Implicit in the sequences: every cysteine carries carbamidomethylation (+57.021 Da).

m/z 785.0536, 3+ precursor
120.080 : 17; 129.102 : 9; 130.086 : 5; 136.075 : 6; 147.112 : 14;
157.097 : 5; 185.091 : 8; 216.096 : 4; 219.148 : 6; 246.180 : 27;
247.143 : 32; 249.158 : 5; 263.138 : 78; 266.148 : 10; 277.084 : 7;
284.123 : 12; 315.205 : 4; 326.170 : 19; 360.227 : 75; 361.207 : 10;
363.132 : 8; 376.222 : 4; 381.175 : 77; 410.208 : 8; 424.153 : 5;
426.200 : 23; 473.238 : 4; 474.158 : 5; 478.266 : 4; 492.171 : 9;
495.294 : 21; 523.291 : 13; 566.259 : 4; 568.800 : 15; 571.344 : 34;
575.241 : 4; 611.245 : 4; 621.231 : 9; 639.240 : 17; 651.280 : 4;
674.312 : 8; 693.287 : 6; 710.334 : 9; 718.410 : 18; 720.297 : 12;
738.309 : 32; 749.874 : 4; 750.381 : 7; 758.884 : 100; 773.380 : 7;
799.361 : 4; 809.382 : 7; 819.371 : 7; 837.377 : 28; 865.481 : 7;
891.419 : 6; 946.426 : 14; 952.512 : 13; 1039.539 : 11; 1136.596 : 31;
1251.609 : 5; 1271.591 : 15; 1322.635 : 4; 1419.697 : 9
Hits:
- SGAM[Oxidation]EFVVPPADPSSFFPIDVK (very strong)
Elemental formula: C109H161N23O33S
Calculated monoisotopic mass: 2352.1348 Da
Intensity explained: 69%
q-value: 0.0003
Observed mass: 2352.139 Da
Annotation: 147.112 y_1 | 246.180 y_2 | 361.207 y_3 | 571.344 y_5 | 718.410 y_6 | 865.481 y_7 | 952.512 y_8 | 1039.539 y_9 | 1136.596 y_10 | 568.800 y_10++ | 1251.609 y_11 | 1419.697 y_13 | 758.884 y_14++ | 216.096 b_3 | 363.132 b_4 | 492.171 b_5 | 639.240 b_6 | 738.309 b_7 | 837.377 b_8 | 129.102 y_1-H2O | 130.086 y_1-NH3 | 749.874 y_14-H2O++ | 474.158 b_5-H2O | 575.241 b_6-CH4SO | 621.231 b_6-H2O | 674.312 b_7-CH4SO | 720.297 b_7-H2O | 773.380 b_8-CH4SO | 819.371 b_8-H2O | 611.245 a_6 | 809.382 a_8 | 157.097 internal-PS-CO | 185.091 internal-PS | 219.148 internal-FV-CO | 247.143 internal-FV | 266.148 internal-PPA | 277.084 internal-M[Oxidation]E | 284.123 internal-PAD | 326.170 internal-PID | 381.175 internal-PPAD | 424.153 internal-M[Oxidation]EF | 473.238 internal-FPID | 566.259 internal-PSSFF | 120.080 Imm-F | 750.381 y_14-H2O++ isotope

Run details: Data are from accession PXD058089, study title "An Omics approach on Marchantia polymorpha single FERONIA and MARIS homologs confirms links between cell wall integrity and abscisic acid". Organism(s): Marchantia polymorpha. Sample details: run type: fraction series; material: thallus with rhizoids; pooled conditions: Tak-1, Tak-2, Mpfer-1, Mpmri-1; extract: strong cation exchange fractionation; fraction: SCX fraction 5. Proteolysis: trypsin. Instrument used: Q Exactive Plus. Fragmentation used: HCD.